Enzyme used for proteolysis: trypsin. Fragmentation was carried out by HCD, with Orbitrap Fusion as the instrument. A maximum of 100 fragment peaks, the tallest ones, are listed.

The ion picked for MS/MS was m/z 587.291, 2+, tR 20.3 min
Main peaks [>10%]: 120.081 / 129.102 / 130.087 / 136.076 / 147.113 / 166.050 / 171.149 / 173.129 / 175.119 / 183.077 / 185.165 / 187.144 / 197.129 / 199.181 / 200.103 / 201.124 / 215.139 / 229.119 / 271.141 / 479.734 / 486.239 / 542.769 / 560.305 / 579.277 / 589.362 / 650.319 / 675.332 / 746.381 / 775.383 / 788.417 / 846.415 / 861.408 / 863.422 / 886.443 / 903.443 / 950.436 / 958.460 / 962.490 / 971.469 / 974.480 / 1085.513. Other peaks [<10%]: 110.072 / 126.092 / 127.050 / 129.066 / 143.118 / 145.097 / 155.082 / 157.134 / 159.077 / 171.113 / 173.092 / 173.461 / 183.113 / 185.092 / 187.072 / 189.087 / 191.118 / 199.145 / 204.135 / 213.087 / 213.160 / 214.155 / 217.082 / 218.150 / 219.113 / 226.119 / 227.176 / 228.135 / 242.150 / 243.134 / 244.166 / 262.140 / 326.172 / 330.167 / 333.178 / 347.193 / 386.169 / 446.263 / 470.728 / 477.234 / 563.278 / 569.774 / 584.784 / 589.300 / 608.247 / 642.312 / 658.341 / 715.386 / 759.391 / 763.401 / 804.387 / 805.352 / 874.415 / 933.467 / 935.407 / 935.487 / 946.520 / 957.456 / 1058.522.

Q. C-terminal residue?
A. K = lysine.

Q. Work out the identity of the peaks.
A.
m/z 147.113: y1 +K
m/z 262.140: y2 +D
m/z 333.178: y3 +A
m/z 446.263: y4 +L
m/z 560.305: y5 +N
m/z 675.332: y6 +D
m/z 788.417: y7 +I
m/z 903.443: y8 +D
m/z 974.480: y9 +A
m/z 200.103: b2 +AQ
m/z 271.141: b3 +A
m/z 386.169: b4 +D
m/z 129.102: y1-H2O
m/z 130.087: y1-NH3
m/z 957.456: y9-NH3
m/z 1085.513: y10-NH3
m/z 542.769: y10-H2O++
m/z 183.077: b2-NH3

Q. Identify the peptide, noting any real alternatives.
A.
* AQADIDNLADK, 99%

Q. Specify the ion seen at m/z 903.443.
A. The ion y8 accounts for m/z 903.443: the last 8 residues (DIDNLADK), charge 1+.

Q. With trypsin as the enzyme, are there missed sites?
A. There are none.

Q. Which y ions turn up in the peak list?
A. y1, y2, y3, y4, y5, y6, y7, y8 and y9.

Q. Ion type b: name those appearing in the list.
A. b2, b3 and b4.